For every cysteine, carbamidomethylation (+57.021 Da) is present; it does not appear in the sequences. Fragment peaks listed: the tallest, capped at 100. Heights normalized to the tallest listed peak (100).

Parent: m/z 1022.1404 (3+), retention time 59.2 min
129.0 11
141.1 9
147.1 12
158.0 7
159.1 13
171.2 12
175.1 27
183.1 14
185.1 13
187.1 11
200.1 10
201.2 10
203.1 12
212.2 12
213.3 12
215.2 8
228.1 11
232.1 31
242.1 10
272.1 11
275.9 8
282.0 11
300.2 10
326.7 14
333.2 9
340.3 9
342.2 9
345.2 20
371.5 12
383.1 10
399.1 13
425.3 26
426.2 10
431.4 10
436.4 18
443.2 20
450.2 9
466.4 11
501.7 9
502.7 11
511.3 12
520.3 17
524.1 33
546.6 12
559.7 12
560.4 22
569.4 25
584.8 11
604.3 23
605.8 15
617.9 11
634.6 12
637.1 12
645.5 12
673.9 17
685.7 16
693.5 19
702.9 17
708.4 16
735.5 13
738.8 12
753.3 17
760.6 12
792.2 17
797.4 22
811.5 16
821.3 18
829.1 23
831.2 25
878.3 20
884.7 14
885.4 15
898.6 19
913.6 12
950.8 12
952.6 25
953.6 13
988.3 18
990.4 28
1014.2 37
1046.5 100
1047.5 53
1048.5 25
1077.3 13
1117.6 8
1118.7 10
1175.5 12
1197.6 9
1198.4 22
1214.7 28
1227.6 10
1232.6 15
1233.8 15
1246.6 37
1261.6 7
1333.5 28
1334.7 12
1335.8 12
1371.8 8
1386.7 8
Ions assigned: 175.1 -> y1; 232.1 -> y2; 436.4 -> y4; 604.3 -> y6; 821.3 -> y8; 878.3 -> y9; 1046.5 -> y11; 524.1 -> y11^2+; 1117.6 -> y12; 1232.6 -> y13; 1333.5 -> y14; 342.2 -> b3; 708.4 -> b6; 952.6 -> b8; 520.3 -> b9^2+; 1233.8 -> b11; 673.9 -> b12^2+; 158.0 -> y1-17; 1386.7 -> b13-17; 953.6 -> b8 13C; 1047.5 -> y11 13C; 1334.7 -> y14 13C
Matches: {"PEDRPIEDSPPIGEAQTDAPAGGCPAGFGR": "99%"}
Mods: only the fixed ones
Molecular formula: C129H198N38O47S
Explained intensity: 31%
Source protein: Catalase-peroxidase 1 (katG1, A0R609)
Location: 2-31
Taxon: Mycolicibacterium smegmatis
Measured neutral mass: 3063.399 Da

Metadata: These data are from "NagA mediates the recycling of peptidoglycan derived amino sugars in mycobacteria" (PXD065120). Sample from Mycolicibacterium smegmatis. The sample: material: whole cells; medium: Middlebrook 7H9; time: mid-exponential phase (OD600 0.8); genotype: wild type. For digestion, trypsin was used. The spectra were recorded on Orbitrap Fusion. Low-resolution MS/MS; allow 0.5 m/z on fragment masses.